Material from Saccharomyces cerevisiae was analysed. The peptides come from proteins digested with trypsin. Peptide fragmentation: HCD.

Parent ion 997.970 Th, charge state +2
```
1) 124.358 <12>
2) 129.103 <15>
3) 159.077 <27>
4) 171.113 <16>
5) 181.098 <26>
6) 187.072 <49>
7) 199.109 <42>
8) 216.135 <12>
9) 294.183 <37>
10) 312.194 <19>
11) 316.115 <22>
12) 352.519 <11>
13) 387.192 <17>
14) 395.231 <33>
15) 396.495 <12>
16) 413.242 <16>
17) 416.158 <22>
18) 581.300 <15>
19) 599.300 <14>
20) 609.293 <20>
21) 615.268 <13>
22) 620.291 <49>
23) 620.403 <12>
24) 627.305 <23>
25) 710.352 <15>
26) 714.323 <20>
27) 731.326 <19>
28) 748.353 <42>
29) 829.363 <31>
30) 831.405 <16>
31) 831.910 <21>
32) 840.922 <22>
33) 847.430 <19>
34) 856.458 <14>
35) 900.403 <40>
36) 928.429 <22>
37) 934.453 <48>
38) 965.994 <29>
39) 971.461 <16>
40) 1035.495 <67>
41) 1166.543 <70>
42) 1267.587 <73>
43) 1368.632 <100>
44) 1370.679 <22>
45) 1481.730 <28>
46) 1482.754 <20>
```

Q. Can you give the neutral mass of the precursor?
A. Neutral mass = 2 × (m/z − 1.00728) = 1993.925 Da.

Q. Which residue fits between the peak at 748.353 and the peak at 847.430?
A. The interval measures 99.077 and matches valine (V), residue mass 99.068.

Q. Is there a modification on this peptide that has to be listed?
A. No modifications to list.

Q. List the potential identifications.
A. GEEPTLTTMTSVQTNEEK (99%)

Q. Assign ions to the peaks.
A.
1368.632 → y_12
1267.587 → y_11
1166.543 → y_10
1035.495 → y_9
187.072 → b_2
620.291 → y_5
934.453 → y_8
199.109 → int(PT)
748.353 → y_6
294.183 → int(PTL-H2O)
1481.730 → y_13
159.077 → a_2
181.098 → int(PT-H2O)
627.305 → b_6
316.115 → b_3
831.910 → y_15-NH3^2+
609.293 → b_6-H2O
731.326 → y_6-NH3
312.194 → int(PTL)
847.430 → y_7
387.192 → y_3-H2O
413.242 → int(PTLT)
171.113 → int(PT-CO)
831.405 → y_15-H2O^2+
129.103 → y_1-H2O
710.352 → b_7-H2O

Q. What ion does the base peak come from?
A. That peak, m/z 1368.632, is y_12: the last 12 residues (TTMTSVQTNEEK), charge 1+.

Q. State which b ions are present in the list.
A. b2, b3 and b6.

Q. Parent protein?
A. Protein MSS18 (MSS18, P08593), residues 96 to 113.

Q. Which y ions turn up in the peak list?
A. y5, y6, y7, y8, y9, y10, y11, y12 and y13.